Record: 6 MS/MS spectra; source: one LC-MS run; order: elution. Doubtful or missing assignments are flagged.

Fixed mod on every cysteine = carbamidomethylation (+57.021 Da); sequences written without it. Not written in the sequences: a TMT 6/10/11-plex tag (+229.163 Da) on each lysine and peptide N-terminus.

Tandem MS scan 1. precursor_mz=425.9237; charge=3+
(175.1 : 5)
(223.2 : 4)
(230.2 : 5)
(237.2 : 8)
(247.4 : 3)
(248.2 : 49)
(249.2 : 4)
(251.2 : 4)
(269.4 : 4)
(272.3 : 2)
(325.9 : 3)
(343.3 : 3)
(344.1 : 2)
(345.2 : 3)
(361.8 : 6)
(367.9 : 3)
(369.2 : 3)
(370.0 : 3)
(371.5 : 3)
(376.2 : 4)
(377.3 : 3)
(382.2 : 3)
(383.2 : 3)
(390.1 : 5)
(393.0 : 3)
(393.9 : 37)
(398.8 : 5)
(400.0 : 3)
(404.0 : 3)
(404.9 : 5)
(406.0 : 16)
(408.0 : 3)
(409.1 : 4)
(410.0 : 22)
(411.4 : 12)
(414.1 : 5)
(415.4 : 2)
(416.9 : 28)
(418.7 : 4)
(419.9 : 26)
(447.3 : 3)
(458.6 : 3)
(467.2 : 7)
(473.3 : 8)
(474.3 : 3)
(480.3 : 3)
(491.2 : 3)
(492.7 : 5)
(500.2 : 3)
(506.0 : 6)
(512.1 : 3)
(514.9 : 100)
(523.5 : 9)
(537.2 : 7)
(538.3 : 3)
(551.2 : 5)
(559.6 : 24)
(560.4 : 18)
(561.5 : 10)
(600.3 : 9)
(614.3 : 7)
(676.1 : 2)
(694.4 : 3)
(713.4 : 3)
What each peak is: -
ID: no confident match

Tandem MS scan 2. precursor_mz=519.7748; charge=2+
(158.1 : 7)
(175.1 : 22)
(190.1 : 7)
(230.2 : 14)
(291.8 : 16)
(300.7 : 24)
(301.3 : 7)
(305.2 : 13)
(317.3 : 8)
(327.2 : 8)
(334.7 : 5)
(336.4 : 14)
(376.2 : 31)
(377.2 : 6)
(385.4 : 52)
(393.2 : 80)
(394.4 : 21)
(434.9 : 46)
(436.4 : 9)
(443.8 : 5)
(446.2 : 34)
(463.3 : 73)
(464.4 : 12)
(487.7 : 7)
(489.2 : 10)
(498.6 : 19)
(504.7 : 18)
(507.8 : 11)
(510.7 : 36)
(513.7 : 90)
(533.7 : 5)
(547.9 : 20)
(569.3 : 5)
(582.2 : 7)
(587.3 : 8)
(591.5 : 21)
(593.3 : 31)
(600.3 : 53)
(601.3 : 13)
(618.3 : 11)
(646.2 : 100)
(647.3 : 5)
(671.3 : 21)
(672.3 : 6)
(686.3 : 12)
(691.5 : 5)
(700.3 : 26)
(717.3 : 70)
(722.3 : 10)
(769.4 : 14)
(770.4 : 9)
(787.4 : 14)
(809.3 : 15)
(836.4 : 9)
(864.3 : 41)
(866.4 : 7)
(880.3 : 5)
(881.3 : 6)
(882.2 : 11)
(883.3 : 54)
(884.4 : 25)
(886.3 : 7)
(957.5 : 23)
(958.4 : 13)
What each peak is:
- y1 +R, 175.1
- y3 +AF, 393.2
- y5 +AE, 593.3
- y6 +E, 722.3
- b1 +S, 317.3
- b2 +E, 446.2
- b4 +AE, 646.2
- b5 +A, 717.3
- b6 +F, 864.3
- y1-NH3, 158.1
- y2-NH3, 305.2
- a3, 489.2
- a4, 618.3
- a6, 836.4
- p-H2O 2+, 510.7
- y3 isotope, 394.4
- b4 isotope, 647.3
ID: SEAEAFR 50%

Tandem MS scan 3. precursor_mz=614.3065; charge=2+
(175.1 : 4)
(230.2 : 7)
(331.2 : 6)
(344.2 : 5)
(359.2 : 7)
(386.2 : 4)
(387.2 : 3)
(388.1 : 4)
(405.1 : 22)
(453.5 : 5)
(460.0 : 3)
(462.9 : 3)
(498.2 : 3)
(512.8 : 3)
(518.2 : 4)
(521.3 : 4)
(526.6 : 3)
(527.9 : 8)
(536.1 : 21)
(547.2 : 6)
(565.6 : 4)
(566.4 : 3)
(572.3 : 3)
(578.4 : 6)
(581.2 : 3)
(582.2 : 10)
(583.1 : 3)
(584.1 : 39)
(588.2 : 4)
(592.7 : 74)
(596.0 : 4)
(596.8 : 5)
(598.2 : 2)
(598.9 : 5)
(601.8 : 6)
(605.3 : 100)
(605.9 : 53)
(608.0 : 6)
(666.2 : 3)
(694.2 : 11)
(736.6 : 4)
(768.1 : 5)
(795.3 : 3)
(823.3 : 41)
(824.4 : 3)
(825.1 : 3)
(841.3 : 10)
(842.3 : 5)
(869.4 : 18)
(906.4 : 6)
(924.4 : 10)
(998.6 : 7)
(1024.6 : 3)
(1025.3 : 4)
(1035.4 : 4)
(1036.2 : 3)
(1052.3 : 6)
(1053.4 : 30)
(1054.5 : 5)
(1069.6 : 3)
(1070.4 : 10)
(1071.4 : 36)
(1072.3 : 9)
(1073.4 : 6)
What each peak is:
- y1 +R, 175.1
- y3 +TE, 405.1
- y7, 869.4
- b1 +E, 359.2
- b3 +TS, 547.2
- b4 +F, 694.2
- b5 +E, 823.3
- b6 +T, 924.4
- b7 +E, 1053.4
- y3-NH3, 388.1
- b6-H2O, 906.4
- b7-H2O, 1035.4
- a1, 331.2
- a5, 795.3
- p-H2O 2+, 605.3
- b5 isotope, 824.4
- b7-H2O isotope, 1036.2
- b7 isotope, 1054.5
ID: ETSFETER 85%
Elemental formula: C49[13C]4H83N12[15N]O20
Precursor error: +0.2 ppm
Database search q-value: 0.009
From protein: Uncharacterized protein (PAPYR_4950, A0ABQ8UIV0)
Order not shown by the fragments: T2-S3

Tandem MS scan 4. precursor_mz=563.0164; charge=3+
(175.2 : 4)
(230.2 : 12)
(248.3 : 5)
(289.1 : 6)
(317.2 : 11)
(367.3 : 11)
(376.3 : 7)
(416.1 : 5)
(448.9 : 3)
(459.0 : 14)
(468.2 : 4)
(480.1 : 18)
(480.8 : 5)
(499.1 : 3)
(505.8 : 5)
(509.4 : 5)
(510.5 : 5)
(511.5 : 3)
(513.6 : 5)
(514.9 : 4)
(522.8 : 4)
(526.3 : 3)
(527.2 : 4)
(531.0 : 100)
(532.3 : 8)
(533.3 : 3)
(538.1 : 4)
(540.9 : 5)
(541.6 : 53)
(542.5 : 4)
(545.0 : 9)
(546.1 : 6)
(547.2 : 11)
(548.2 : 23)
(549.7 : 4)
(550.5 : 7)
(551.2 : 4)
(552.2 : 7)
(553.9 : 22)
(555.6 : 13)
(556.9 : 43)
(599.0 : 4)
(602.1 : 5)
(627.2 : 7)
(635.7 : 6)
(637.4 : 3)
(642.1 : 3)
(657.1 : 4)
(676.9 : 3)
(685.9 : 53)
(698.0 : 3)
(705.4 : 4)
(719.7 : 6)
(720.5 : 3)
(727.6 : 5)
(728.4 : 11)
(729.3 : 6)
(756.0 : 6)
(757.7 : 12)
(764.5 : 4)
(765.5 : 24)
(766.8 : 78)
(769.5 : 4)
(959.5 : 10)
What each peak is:
- y1 +K, 376.3
- y2 2+ +K, 367.3
- y4 +PE, 959.5
- y4 2+, 480.1
- y5 2+ +T, 531.0
- y8 2+ +AAA, 637.4
- y9 2+ +P, 685.9
- b1 +S, 317.2
- b5, 627.2
- b6 +T, 728.4
- a1, 289.1
- p-H2O 3+, 556.9
- b6 isotope, 729.3
ID: SPAAATPEKK 80%

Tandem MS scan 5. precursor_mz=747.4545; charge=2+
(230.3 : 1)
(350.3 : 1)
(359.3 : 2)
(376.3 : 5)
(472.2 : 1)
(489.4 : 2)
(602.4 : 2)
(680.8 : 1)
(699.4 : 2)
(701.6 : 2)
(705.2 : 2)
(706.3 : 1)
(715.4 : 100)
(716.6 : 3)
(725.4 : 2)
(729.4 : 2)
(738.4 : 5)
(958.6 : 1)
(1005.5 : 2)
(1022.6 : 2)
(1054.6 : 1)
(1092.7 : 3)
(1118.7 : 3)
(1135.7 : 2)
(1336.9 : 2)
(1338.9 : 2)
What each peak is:
- y1 +K, 376.3
- y2 +L, 489.4
- y7, 1092.7
- b5, 729.4
- b7 +LY, 1005.5
- b8 +L, 1118.7
- y1-NH3, 359.3
- p-H2O 2+, 738.4
ID: ATPTELYLK 75%

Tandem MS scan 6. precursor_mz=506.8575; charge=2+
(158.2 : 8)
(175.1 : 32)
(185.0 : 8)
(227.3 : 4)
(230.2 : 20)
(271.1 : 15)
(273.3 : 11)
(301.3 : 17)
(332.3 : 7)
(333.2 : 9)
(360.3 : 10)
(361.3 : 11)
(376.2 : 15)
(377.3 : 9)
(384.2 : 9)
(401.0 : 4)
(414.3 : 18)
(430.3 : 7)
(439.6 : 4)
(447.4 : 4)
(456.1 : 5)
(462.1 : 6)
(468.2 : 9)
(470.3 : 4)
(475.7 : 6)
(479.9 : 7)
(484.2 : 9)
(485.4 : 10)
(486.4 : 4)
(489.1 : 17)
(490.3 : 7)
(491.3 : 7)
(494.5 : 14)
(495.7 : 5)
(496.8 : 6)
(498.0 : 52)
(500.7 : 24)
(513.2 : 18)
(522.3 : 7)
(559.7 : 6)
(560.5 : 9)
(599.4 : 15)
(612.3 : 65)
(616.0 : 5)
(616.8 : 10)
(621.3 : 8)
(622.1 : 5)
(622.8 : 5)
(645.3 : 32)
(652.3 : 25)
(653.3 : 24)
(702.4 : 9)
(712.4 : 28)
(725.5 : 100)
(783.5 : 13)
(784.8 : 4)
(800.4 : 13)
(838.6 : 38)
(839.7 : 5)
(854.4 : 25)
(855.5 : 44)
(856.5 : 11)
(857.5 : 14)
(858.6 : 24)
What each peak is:
- y1 +R, 175.1
- y6, 712.4
- b1 +A, 301.3
- b3 +VL, 513.2
- b4 +V, 612.3
- b5 +L, 725.5
- b6 +I, 838.6
- y1-NH3, 158.2
- y2-NH3, 271.1
- y3-NH3, 384.2
- a1, 273.3
- a3, 485.4
- p-H2O 2+, 498.0
- b6 isotope, 839.7
ID: AVLVLIR 55%

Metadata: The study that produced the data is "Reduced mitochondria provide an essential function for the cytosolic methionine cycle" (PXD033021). The sample derives from Paratrimastix pyriformis. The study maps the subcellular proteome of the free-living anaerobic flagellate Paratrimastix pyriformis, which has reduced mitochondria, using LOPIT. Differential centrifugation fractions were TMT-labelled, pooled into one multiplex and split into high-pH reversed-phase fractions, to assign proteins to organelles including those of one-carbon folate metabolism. Sample conditions: material: cells; tmt channels: differential centrifugation subcellular fractions (LOPIT). The peptides come from proteins digested with trypsin. Peptides were fragmented with CID and the spectra were recorded on Orbitrap Fusion. The fragment scans are low resolution (about ±0.5 m/z).